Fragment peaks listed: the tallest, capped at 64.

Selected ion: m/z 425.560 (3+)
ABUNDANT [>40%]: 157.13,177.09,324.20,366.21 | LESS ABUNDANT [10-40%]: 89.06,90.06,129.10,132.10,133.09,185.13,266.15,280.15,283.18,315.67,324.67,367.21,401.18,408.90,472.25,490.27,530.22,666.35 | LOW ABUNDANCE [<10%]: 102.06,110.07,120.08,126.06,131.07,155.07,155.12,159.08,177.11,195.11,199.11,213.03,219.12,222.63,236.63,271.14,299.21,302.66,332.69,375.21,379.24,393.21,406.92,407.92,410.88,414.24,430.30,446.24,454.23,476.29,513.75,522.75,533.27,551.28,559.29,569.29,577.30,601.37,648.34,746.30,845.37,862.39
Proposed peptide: REDETDVKAVL
Reliability: fairly confident, 90%
Mods: none | Intensity explained: 11% | Backbone bonds with an ion: 6 of 10 | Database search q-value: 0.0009
Peak labels: 102.06 is immonium E | 132.10 is y1+ | 401.18 is b3+ | 430.30 is y4+ | 513.75 is b9-H2O++ | 522.75 is b9++ | 530.22 is b4+ | 746.30 is b6+ | 845.37 is b7+

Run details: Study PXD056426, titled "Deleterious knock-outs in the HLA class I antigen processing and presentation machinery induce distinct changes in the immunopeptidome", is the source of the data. Species sampled: Homo sapiens. Sample conditions: strain: HAP1; material: cultured cells; extract: HLA class I immunopeptides (W6/32 immunoprecipitation). Undigested sample; no protease applied. MS instrument: Q Exactive HF | fragmentation: HCD.